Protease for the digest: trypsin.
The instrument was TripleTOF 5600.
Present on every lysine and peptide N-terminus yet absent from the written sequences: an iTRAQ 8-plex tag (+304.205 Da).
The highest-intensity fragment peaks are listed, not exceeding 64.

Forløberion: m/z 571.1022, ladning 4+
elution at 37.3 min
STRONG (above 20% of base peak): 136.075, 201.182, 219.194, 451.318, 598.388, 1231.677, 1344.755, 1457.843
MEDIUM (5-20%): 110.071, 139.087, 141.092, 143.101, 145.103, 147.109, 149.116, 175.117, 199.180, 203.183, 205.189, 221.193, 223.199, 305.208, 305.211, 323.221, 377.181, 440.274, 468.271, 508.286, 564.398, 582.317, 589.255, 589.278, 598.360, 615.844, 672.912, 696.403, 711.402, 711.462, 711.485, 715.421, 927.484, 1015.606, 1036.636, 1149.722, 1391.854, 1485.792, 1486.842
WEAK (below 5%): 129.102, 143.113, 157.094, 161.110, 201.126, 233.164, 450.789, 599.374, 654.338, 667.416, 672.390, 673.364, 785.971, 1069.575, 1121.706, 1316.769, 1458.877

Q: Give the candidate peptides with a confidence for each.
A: YKDTDLLILFK
Estimated probability: 99%

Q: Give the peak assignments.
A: 451.318 y1 +K | 598.388 y2 +F | 711.462 y3 +L | 468.271 b1 +Y | 450.789 b2^2 +K | 1015.606 b3 +D | 1231.677 b5 +TD | 1344.755 b6 +L | 1457.843 b7 +L | 785.971 b8^2 +I | 440.274 a1 | 1316.769 a6 | 136.075 Imm-Y | 305.211 tag ion

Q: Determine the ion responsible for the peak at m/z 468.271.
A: The annotation at m/z 468.271 is b1, which stands for the first residue (Y), charge 1+.

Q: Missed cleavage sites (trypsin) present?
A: n = 1; after K2.

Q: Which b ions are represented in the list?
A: b1, b2, b3, b5, b6, b7 and b8.

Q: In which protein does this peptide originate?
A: Small RNA binding exonuclease protection factor La (SSB, A0ABI7ZJN1), residues 175 to 185.